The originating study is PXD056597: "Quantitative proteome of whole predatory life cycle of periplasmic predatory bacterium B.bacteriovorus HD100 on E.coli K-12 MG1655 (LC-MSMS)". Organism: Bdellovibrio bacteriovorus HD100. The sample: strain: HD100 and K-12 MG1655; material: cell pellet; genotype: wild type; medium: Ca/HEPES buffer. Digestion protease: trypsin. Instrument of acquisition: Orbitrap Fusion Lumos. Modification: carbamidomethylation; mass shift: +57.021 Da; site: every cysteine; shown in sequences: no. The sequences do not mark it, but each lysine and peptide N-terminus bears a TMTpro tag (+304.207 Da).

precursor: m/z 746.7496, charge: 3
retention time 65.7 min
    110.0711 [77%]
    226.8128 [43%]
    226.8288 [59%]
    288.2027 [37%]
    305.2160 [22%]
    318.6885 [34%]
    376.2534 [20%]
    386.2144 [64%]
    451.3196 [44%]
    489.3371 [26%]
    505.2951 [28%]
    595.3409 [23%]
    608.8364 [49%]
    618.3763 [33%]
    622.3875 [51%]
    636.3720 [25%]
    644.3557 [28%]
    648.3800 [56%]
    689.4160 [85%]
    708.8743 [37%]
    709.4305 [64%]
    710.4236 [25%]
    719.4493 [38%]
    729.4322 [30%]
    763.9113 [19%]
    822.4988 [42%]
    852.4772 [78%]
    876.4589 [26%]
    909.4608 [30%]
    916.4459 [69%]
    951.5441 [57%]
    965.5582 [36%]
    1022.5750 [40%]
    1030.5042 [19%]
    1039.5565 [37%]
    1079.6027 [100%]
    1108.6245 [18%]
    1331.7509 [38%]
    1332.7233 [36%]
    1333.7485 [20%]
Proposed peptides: {"AELAYLNHAELSGNK": 0.99}
Molecular formula: C87[13C]14H162N22[15N]4O30 | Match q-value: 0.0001 | Source protein: tRNA 2-selenouridine synthase (selU, Q6MK43) | Species: Bdellovibrio bacteriovorus | Neutral mass: 2237.227 Da
Fragment matches:
    110.0711 [77%] H immonium
    226.8128 [43%] n/a
    226.8288 [59%] n/a
    288.2027 [37%] n/a
    305.2160 [22%] whole tag
    318.6885 [34%] n/a
    376.2534 [20%] b1+
    386.2144 [64%] n/a
    451.3196 [44%] y1+
    489.3371 [26%] n/a
    505.2951 [28%] b2+
    595.3409 [23%] n/a
    608.8364 [49%] b8++
    618.3763 [33%] b3+
    622.3875 [51%] y3+
    636.3720 [25%] n/a
    644.3557 [28%] b9++
    648.3800 [56%] n/a
    689.4160 [85%] b4+
    708.8743 [37%] b10++
    709.4305 [64%] n/a
    710.4236 [25%] n/a
    719.4493 [38%] n/a
    729.4322 [30%] n/a
    763.9113 [19%] n/a
    822.4988 [42%] y5+
    852.4772 [78%] b5+
    876.4589 [26%] n/a
    909.4608 [30%] n/a
    916.4459 [69%] n/a
    951.5441 [57%] y6+
    965.5582 [36%] b6+
    1022.5750 [40%] y7+
    1030.5042 [19%] n/a
    1039.5565 [37%] n/a
    1079.6027 [100%] b7+
    1108.6245 [18%] n/a
    1331.7509 [38%] n/a
    1332.7233 [36%] n/a
    1333.7485 [20%] n/a